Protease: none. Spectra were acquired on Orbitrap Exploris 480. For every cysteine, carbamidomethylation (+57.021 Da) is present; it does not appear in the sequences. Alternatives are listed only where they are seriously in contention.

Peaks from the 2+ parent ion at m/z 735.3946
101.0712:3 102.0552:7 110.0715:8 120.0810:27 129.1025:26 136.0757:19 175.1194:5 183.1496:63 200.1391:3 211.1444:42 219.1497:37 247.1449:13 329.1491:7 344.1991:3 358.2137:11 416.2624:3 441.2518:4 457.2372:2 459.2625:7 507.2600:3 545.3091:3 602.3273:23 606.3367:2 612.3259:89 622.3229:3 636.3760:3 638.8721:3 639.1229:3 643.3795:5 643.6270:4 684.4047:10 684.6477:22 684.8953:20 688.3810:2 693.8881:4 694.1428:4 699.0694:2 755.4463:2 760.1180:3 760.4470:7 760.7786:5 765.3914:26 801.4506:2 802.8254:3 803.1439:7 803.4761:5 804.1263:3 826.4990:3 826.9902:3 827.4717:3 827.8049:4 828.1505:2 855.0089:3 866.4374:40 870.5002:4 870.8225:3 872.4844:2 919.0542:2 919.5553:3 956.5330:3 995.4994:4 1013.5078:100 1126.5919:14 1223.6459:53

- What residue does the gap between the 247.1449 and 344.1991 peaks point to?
  A gap of 97.0542 fits proline (P), residue mass 97.0528.

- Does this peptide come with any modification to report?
  Modifications to report: none.

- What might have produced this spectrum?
  FVPIFTYGELQR
Confidence: 99%
Alternatives: nothing close

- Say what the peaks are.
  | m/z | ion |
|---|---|
| 101.0712 | Imm-Q |
| 102.0552 | Imm-E |
| 120.0810 | Imm-F |
| 136.0757 | Imm-Y |
| 175.1194 | y1 |
| 183.1496 | PI-28 internal |
| 211.1444 | PI internal |
| 219.1497 | a2 |
| 247.1449 | b2 |
| 344.1991 | b3 |
| 358.2137 | PIF internal |
| 416.2624 | y3 |
| 459.2625 | PIFT internal |
| 507.2600 | y8^2 |
| 545.3091 | y4 |
| 602.3273 | y5 |
| 612.3259 | y10^2 |
| 622.3229 | PIFTY internal |
| 765.3914 | y6 |
| 866.4374 | y7 |
| 995.4994 | y8-18 |
| 1013.5078 | y8 |
| 1126.5919 | y9 |
| 1223.6459 | y10 |

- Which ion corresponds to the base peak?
  The peak at m/z 1013.5078 comes from y8, that is, the last 8 residues (FTYGELQR), charge 1+.